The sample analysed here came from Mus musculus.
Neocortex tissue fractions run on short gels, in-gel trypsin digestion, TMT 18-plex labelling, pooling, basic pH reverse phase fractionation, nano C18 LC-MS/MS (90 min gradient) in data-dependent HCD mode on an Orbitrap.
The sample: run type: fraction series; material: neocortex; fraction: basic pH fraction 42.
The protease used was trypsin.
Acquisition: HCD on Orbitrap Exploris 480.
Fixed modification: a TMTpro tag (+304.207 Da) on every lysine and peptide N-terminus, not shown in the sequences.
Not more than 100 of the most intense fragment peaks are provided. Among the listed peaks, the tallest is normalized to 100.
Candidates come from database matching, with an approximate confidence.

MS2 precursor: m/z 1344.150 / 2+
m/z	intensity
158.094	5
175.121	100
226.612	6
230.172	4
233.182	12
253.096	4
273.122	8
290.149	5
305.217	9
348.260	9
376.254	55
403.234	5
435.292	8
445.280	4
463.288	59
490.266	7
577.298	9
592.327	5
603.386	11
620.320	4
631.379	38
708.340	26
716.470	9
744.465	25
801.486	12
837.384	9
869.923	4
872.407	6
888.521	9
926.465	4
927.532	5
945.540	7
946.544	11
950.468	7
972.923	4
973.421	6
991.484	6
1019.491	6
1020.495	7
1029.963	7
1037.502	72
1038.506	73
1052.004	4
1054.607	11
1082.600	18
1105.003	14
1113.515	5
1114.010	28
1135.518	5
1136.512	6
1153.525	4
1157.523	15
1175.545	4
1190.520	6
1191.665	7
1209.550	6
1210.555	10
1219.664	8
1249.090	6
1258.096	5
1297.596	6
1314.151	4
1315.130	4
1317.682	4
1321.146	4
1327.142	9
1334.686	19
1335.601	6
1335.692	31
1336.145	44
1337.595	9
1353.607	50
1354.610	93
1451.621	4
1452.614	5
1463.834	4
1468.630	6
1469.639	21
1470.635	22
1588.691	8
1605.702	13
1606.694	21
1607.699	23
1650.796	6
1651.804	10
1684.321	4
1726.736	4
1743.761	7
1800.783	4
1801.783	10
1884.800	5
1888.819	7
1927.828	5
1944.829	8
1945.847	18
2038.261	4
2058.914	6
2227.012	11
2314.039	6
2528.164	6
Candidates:
#1 ASPALGSGHHDGSGDSLEMSSLDR (confidence 99%)
Formula: C103[13C]7H176N32[15N]2O42S; Bonds covered: 20 of 23; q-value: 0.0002; Measured neutral mass: 2686.285 Da; Order not fixed by the main ion series: P3-A4, G12-S13, G14-D15
Fragment annotation:
- y1-NH3, 158.094
- y1, 175.121
- internal-HD, 253.096
- y2-NH3, 273.122
- y2, 290.149
- tag ion, 305.217
- a1, 348.260
- b1, 376.254
- y3, 403.234
- a2, 435.292
- b2-H2O, 445.280
- b2, 463.288
- y4, 490.266
- y5, 577.298
- a4, 603.386
- b4, 631.379
- y6, 708.340
- a5, 716.470
- b5, 744.465
- b6, 801.486
- y7, 837.384
- b7, 888.521
- b8-H2O, 927.532
- b8, 945.540
- y8, 950.468
- y9-H2O, 1019.491
- y9-H2O iso1, 1020.495
- y9, 1037.502
- y9 iso1, 1038.506
- a9, 1054.607
- b9, 1082.600
- a10, 1191.665
- y11, 1209.550
- b10, 1219.664
- b11, 1334.686
- y13-H2O, 1335.601
- y13, 1353.607
- y14-NH3, 1451.621
- y14-NH3 iso1, 1452.614
- y14, 1468.630
- y15, 1605.702
- y15 iso1, 1606.694
- y15 iso2, 1607.699
- b15, 1650.796
- b15 iso1, 1651.804